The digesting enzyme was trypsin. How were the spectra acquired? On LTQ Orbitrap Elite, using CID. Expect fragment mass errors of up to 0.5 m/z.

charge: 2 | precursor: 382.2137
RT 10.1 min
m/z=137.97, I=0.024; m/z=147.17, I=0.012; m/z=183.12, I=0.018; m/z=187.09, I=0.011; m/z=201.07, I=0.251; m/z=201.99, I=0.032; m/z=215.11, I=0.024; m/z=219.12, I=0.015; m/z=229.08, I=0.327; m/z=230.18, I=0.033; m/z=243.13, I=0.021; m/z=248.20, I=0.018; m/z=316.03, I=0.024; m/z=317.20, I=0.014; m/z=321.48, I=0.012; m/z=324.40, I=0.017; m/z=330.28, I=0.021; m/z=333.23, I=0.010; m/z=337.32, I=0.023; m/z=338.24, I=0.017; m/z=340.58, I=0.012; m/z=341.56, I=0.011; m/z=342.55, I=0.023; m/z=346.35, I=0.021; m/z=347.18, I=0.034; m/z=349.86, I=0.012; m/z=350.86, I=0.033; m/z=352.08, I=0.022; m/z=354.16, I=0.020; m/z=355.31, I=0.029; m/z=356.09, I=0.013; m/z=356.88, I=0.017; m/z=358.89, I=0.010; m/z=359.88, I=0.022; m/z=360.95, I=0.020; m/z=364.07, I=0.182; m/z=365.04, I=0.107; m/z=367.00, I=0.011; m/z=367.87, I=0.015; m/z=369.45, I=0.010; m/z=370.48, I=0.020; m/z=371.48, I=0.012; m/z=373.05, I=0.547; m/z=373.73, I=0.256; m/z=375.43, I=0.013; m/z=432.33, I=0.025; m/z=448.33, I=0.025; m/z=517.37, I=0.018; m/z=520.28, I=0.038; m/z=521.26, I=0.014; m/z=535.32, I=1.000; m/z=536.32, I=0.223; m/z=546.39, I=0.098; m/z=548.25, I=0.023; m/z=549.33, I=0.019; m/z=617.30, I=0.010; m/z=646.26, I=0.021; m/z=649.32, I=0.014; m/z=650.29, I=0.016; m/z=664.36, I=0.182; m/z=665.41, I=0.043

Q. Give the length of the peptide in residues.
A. Residue count: 7.

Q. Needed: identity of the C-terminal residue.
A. The residue is lysine (K).

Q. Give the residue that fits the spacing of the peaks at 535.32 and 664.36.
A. Observed difference: 129.04. Matching residue: glutamate (E). Residue mass: 129.04.

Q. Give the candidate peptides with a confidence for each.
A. VESTVTK
Conf.: near certain
Alternatives: -

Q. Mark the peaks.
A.
347.18,y3
448.33,y4
535.32,y5
664.36,y6
229.08,b2
316.03,b3
330.28,y3-NH3
646.26,y6-H2O
201.07,a2
373.05,parent-H2O(2+)
536.32,y5 isotope
665.41,y6 isotope

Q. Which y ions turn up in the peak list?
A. y3, y4, y5 and y6.

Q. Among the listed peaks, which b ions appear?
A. b2 and b3.

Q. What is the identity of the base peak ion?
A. Peak m/z 535.32 -> y5: the last 5 residues (STVTK), charge 1+.

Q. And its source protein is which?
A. PTS system glucose-specific transporter subunit IIBC (ptsG_4, A0AB74R5L4), residues 506 to 512; it is shared, with other genes numbering 3.